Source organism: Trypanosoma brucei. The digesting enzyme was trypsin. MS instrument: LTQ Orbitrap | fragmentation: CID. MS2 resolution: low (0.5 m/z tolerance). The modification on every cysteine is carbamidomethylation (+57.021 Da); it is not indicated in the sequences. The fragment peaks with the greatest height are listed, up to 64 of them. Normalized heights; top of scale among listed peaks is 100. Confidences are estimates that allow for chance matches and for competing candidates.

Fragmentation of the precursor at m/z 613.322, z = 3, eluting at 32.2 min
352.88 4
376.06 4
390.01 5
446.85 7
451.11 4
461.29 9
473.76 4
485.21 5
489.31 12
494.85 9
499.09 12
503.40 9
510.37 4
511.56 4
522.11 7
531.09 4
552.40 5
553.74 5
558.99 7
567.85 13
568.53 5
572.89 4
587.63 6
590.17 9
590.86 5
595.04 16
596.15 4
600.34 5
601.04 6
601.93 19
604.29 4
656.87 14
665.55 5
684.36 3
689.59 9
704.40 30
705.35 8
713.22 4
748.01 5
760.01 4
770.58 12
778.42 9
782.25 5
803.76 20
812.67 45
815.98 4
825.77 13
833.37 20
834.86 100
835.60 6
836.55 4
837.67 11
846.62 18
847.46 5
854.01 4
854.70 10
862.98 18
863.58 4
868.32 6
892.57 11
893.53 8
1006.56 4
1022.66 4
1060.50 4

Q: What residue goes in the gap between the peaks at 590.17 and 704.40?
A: Measured gap 114.23 versus residue mass 114.04: a match to asparagine (N).

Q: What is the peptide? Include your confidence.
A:
  ITEAHIINLENEWQK | 0.99

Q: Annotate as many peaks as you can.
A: b8(2+) at 446.85, y3 at 461.29, y7(2+) at 473.76, y12(3+) at 499.09, b9(2+) at 503.40, b5 at 552.40, b10(2+) at 567.85, y4 at 590.17, b12(2+) at 689.59, y5 at 704.40, y5 M+1 at 705.35, y12(2+) at 748.01, b7 at 778.42, y13(2+) at 812.67, y6 at 833.37, b14-H2O(2+) at 837.67, b14(2+) at 846.62, y14(2+) at 862.98, b8 at 892.57, b8 M+1 at 893.53, y8 at 1060.50